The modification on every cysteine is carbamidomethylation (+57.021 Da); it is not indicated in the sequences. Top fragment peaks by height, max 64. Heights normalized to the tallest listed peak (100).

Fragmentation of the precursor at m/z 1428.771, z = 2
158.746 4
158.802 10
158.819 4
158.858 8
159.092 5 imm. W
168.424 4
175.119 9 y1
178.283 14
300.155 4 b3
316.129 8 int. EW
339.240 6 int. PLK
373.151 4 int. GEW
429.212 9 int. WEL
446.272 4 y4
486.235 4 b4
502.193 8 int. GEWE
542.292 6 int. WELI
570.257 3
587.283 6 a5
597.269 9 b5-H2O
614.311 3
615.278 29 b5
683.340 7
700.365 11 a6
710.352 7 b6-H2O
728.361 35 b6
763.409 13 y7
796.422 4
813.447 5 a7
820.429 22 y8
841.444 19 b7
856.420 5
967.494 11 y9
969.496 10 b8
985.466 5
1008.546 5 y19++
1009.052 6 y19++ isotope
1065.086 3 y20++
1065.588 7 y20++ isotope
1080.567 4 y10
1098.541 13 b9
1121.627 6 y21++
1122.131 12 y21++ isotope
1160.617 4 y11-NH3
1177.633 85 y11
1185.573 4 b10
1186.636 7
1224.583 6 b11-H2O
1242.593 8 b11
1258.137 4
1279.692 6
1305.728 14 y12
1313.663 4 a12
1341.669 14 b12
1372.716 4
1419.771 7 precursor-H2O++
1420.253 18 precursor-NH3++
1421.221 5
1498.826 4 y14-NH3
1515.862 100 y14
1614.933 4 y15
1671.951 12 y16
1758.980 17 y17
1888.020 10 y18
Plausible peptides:
  IGEWELIQESGVPLKPLFGPGYTGIR: 0.99
Chemical formula: C134H206N32O37
Bond coverage: 18 of 25
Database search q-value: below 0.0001
Source protein: Ubiquitin carboxyl-terminal hydrolase 5 (Usp5, P56399)
Location: 304-329
Neutral mass: 2855.527 Da
Order not fixed by the main ion series: I1-E3, P13-L14, P20-Y22, T23-I25

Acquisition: The sample analysed here came from Mus musculus. Experimental condition: material: chromatoid body from testis; genotype: Smg6 germ-cell conditional knockout (Ngn3-Cre); extract: DDX4 immunoprecipitation (chromatoid body isolation). Protease for the digest: trypsin. How were the spectra acquired? On LTQ Orbitrap Elite, using HCD.